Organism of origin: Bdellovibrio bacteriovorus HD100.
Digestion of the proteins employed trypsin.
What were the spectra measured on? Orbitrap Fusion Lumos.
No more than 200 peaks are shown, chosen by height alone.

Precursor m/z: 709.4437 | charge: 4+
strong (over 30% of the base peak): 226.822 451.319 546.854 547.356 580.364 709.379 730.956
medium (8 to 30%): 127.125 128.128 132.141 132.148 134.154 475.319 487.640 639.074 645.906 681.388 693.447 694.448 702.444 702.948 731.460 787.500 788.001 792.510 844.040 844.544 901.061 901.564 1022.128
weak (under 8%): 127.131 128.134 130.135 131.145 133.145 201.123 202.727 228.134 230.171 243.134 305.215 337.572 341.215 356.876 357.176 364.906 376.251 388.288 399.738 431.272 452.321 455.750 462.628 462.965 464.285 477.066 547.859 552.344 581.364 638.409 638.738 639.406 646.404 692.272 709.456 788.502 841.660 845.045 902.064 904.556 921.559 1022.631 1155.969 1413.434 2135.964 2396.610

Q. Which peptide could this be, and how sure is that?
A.
#1 [TMTpro]-AVQGK[TMTpro]PTIGLLNLEVLEK[TMTpro]	99%

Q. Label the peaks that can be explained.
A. 127.125 reporter ion; 127.131 reporter ion; 128.128 reporter ion; 128.134 reporter ion; 130.135 reporter ion; 131.145 reporter ion; 132.141 reporter ion; 132.148 reporter ion; 133.145 reporter ion; 134.154 reporter ion; 228.134 int VQ; 243.134 int LE; 305.215 whole tag; 357.176 int NLE; 376.251 b1+; 451.319 y1+; 452.321 y1+ iso1; 475.319 b2+; 546.854 b5++; 547.356 b5++ iso1; 547.859 b5++ iso2; 580.364 y2+; 581.364 y2+ iso1; 645.906 b7++; 646.404 b7++ iso1; 693.447 y3+; 694.448 y3+ iso1; 702.444 b8++; 702.948 b8++ iso1; 730.956 b9++; 731.460 b9++ iso1; 787.500 b10++; 788.001 b10++ iso1; 788.502 b10++ iso2; 792.510 y4+; 844.040 b11++; 844.544 b11++ iso1; 845.045 b11++ iso2; 901.061 b12++; 901.564 b12++ iso1; 902.064 b12++ iso2; 921.559 y5+; 1022.128 b14++; 1022.631 b14++ iso1